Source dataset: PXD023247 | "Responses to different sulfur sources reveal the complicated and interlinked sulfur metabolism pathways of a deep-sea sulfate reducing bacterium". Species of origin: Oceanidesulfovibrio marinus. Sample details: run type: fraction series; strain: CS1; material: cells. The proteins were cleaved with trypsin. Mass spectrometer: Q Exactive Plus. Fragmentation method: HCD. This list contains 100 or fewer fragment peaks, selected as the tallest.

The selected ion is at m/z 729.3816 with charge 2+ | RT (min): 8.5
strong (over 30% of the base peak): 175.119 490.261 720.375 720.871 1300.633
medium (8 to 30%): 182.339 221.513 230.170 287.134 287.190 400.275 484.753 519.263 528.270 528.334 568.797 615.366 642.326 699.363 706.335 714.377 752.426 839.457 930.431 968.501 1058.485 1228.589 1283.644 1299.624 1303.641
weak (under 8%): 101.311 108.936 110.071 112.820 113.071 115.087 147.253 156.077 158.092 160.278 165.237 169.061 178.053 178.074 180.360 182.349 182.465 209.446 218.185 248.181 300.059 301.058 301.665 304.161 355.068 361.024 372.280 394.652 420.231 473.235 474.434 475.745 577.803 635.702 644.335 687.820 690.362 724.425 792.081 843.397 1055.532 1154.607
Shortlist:
1. [TMT6plex]-GLQSHSESVER (almost certain, 99%)
Modified residues: a TMT 6/10/11-plex tag on the N-terminus
Elemental formula: C57[13C]4H101N18[15N]O22
Calculated monoisotopic mass: 1456.7473 Da
Mass error: +0.9 ppm
Matched intensity: 66%
Bonds covered: 10 of 10
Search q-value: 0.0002
Protein's organism: Oceanidesulfovibrio marinus
Neutral mass: 1456.749 Da
Order not fixed by the main ion series: none
Peak identities: y1 175.119, precursor-NH3++ 720.871, precursor-H2O++ 720.375, y4 490.261, intact tag 230.170, b3 528.334, b2 400.275, b8++ 528.270, b10 1283.644, y8 930.431, b1 287.190, b7 968.501, b4 615.366, b8-H2O++ 519.263, b10++ 642.326, b9-H2O++ 568.797, y6 706.335, b7++ 484.753, b5 752.426, y9 1058.485, b6 839.457, y2-NH3 287.134, b6++ 420.231, a2 372.280, y7 843.397, y2 304.161, y1-NH3 158.092, b9++ 577.803, b8 1055.532, y4-NH3 473.235, H immonium 110.071, b9 1154.607, a5 724.425, b7-H2O++ 475.745